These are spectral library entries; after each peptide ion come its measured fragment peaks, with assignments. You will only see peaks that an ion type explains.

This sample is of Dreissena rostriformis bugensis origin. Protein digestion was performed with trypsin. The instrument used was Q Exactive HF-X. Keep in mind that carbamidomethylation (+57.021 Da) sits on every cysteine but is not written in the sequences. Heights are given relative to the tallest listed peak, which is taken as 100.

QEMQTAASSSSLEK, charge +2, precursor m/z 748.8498
<pre>
101.071=28 [a1]
104.053=50 [immonium M]
129.102=29 [y1-H2O]
130.086=13 [y1-NH3]
147.113=31 [y1]
230.114=53 [a2]
240.098=38 [b2-H2O]
241.081=23 [b2-NH3]
258.109=77 [b2]
258.145=24 [y2-H2O]
260.107=42 [int. MQ]
276.156=28 [y2]
361.154=7 [a3]
371.139=22 [b3-H2O]
372.123=34 [b3-NH3]
389.150=42 [b3]
389.238=16 [y3]
476.275=22 [y4]
499.197=22 [b4-H2O]
500.185=12 [b4-NH3]
563.306=23 [y5]
600.241=8 [b5-H2O]
601.232=19 [b5-NH3]
618.259=7 [b5]
650.336=35 [y6]
737.367=72 [y7]
739.844=75 [precursor-H2O++]
790.395=10 [y8-H2O]
808.406=87 [y8]
879.444=85 [y9]
962.473=12 [y10-H2O]
980.489=100 [y10]
1091.523=25 [y11-NH3]
1108.552=22 [y11]
1203.531=7 [b12-H2O]
1221.570=7 [y12-H2O]
1239.592=47 [y12]
</pre>
Match probability: 99%